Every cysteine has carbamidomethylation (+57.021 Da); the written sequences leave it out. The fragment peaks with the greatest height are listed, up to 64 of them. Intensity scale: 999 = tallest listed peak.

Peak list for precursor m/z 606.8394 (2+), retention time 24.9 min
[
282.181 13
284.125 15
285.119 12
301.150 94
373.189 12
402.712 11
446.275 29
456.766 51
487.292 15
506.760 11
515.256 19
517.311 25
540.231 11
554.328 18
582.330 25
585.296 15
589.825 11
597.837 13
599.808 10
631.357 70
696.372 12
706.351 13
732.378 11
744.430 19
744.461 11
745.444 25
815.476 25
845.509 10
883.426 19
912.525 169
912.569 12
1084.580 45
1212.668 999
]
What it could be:
1. KGDPALNALSAR: 0.99
Modified residues: none
Share of listed intensity explained: 88%
Cleavages seen: 7 of 11
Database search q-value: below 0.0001
Organism: Caulobacter vibrioides
Measured neutral mass: 1211.664 Da
Explained peaks:
ion	m/z
int(PAL)	282.18
b3-NH3	284.13
b3	301.15
y4	446.28
y9^2+	456.77
y5	517.31
a6	554.33
b6	582.33
parent-H2O^2+	597.84
y6	631.36
b7	696.37
y7	744.43
y8	815.48
y9	912.53
y11	1084.58
parent	1212.67

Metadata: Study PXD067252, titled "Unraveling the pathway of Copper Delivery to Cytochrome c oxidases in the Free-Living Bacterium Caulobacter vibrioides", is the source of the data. Origin (species): Caulobacter vibrioides NA1000. Experimental condition: strain: NA1000; material: whole cells. Enzyme used for proteolysis: trypsin. Instrument = timsTOF Pro.